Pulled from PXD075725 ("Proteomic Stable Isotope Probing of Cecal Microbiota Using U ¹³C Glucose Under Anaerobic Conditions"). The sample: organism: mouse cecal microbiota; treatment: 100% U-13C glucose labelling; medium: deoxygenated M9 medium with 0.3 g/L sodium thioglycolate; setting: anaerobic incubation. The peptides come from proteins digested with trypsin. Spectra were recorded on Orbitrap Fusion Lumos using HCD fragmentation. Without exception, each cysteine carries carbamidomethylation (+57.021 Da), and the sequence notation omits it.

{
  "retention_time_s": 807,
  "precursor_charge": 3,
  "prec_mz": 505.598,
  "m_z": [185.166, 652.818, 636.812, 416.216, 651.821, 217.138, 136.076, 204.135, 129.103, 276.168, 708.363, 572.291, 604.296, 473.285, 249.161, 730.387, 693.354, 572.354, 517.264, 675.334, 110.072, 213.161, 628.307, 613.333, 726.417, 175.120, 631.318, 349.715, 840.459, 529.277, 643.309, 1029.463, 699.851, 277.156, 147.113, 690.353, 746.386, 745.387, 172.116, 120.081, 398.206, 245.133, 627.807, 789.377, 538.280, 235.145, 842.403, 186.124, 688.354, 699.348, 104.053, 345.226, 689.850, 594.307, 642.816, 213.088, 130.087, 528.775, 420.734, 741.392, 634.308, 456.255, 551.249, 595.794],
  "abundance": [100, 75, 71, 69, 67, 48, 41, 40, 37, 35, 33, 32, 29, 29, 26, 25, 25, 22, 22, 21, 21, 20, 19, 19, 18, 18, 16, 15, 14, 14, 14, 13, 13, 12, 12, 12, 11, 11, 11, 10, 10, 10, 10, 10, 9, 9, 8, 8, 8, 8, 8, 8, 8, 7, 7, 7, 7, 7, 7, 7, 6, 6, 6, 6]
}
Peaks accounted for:
* 129.103 = y1-H2O
* 130.087 = y1-NH3
* 147.113 = y1
* 185.166 = a2
* 186.124 = y2-H2O
* 204.135 = y2
* 213.088 = internal PD
* 213.161 = b2
* 398.206 = y4-H2O
* 416.216 = y4
* 420.734 = b7++
* 456.255 = b8++
* 517.264 = y5
* 594.307 = y11++
* 604.296 = y6
* 613.333 = b5
* 642.816 = y12-H2O++
* 643.309 = y12-NH3++
* 651.821 = y12++
* 675.334 = y7
* 699.851 = y13-NH3++
* 708.363 = y13++
* 726.417 = b6
* 789.377 = y8
* 840.459 = b7
Candidates, best first:
#1 VIDREINASTPDGK (0.99)
Modified residues: none
Share of listed intensity explained: 45%
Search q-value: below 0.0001
Precursor neutral mass: 1513.772 Da
Order not fixed by the main ion series: R4-E5, P11-D12